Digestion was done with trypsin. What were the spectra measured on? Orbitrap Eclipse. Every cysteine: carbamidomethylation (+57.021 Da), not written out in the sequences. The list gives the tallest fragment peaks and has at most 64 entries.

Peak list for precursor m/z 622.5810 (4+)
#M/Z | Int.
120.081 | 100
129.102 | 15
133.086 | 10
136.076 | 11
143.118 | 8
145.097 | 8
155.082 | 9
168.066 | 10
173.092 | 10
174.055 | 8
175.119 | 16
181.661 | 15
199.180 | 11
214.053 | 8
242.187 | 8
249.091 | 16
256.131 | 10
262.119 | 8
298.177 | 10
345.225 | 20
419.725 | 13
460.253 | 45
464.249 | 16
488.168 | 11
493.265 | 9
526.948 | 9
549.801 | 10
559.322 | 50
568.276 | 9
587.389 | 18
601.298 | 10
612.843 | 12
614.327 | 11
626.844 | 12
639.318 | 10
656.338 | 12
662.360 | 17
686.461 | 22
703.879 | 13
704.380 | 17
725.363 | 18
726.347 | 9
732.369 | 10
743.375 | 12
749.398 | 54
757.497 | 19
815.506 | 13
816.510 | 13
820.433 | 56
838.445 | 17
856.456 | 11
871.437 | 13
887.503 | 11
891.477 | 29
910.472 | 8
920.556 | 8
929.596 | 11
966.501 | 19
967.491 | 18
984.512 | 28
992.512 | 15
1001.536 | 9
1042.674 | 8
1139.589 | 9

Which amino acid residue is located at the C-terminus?
R, that is, arginine.

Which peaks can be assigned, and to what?
175.119 y1
249.091 b2
298.177 b3-64
345.225 y3
460.253 y4
559.322 y5
626.844 b12(2+)
662.360 b13(2+)
703.879 b14-18(2+)
704.380 b14-18(2+)+i
732.369 y6-17
749.398 y6
820.433 y7
891.477 y8
992.512 y9
1139.589 b11

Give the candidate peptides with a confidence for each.
TM[+15.9949]LNLVGHLSGIATATAAW[+3.9949]VDAVR (confidence 0.90)

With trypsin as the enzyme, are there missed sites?
No missed sites.

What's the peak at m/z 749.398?
Peak at m/z 749.398, assigned y6: the last 6 residues (WVDAVR), charge 1+.